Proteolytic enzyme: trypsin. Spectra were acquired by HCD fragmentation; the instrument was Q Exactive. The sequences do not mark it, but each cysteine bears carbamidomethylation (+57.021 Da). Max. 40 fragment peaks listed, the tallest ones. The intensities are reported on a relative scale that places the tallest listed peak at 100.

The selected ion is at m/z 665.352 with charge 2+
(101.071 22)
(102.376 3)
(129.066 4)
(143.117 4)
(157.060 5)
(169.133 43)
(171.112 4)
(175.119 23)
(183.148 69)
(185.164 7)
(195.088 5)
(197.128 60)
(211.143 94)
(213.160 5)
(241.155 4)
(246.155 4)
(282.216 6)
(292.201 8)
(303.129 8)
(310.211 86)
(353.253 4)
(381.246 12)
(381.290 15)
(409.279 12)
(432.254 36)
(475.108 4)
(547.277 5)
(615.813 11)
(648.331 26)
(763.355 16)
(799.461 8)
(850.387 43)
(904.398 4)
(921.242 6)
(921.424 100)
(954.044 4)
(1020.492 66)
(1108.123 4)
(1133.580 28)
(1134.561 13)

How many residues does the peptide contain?
Number of residues: 13.

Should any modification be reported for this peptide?
No modification to report.

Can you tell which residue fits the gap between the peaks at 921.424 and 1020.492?
The residue matching the gap of 99.068 is valine (V), residue mass 99.068.

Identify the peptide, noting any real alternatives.
VPLVASDTDSVAR - secure

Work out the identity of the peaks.
internal VA-CO (143.117), a2 (169.133), internal VA (171.112), y1 (175.119), internal PL-CO (183.148), internal LV-CO (185.164), b2 (197.128), internal PL (211.143), internal LV (213.160), y2 (246.155), a3 (282.216), b3-H2O (292.201), b3 (310.211), internal PLVA (381.246), b4 (409.279), y4 (432.254), y5 (547.277), y12^2 (615.813), y6 (648.331), y7 (763.355), y8 (850.387), y9-NH3 (904.398), y9 (921.424), y10 (1020.492), y11 (1133.580)

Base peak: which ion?
That's y9 at m/z 921.424, in other words the last 9 residues (ASDTDSVAR), charge 1+.

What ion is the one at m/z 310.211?
The annotation at m/z 310.211 is b3, which stands for the first 3 residues (VPL), charge 1+.

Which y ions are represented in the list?
y1, y2, y4, y5, y6, y7, y8, y9, y10, y11 and y12.

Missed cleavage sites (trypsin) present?
No site was missed.